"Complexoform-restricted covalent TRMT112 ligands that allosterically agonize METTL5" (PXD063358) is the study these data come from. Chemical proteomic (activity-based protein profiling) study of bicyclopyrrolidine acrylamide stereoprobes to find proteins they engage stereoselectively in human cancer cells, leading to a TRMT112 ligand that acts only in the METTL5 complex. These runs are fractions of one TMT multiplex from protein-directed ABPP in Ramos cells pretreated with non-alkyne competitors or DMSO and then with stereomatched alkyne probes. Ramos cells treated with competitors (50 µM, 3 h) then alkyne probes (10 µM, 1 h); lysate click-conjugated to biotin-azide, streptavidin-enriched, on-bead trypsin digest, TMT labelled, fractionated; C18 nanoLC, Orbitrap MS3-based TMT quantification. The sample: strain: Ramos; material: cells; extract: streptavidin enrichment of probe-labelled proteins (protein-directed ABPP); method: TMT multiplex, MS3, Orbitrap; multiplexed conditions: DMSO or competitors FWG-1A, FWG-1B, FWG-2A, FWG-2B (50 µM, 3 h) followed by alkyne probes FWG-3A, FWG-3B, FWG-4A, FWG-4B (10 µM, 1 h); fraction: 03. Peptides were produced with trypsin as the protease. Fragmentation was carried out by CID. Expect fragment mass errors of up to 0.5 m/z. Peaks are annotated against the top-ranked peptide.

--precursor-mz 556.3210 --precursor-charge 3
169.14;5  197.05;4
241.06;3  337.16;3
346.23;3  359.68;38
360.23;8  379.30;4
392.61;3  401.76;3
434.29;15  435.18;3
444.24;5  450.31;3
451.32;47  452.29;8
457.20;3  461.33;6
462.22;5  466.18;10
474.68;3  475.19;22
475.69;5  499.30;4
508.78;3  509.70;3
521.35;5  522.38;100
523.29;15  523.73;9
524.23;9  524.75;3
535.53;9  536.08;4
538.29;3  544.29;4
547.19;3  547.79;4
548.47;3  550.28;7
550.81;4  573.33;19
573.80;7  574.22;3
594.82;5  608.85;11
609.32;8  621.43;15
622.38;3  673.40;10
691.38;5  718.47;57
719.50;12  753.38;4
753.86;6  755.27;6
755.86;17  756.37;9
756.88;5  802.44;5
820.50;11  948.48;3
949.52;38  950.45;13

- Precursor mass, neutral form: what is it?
  The neutral mass is 1665.941 Da, from (m/z − 1.00728) × 3.

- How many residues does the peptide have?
  The peptide is 9 residues long.

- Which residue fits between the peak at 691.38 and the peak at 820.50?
  The gap amounts to 129.12; the matching residue is glutamate (E) at residue mass 129.04.

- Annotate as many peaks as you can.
  m/z 451.32: y1
m/z 522.38: y2
m/z 621.43: y3
m/z 718.47: y4
m/z 359.68: y4++
m/z 691.38: b3
m/z 346.23: b3++
m/z 820.50: b4
m/z 949.52: b5
m/z 475.19: b5++
m/z 523.73: b6++
m/z 573.33: b7++
m/z 608.85: b8++
m/z 434.29: y1-NH3
m/z 673.40: b3-H2O
m/z 802.44: b4-H2O
m/z 466.18: b5-H2O++
m/z 435.18: y1-NH3 isotope
m/z 452.29: y1 isotope
m/z 523.29: y2 isotope
m/z 622.38: y3 isotope
m/z 719.50: y4 isotope
m/z 950.45: b5 isotope

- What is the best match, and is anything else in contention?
  EK(tmtpro)EEEPVAK(tmtpro)
How sure: firm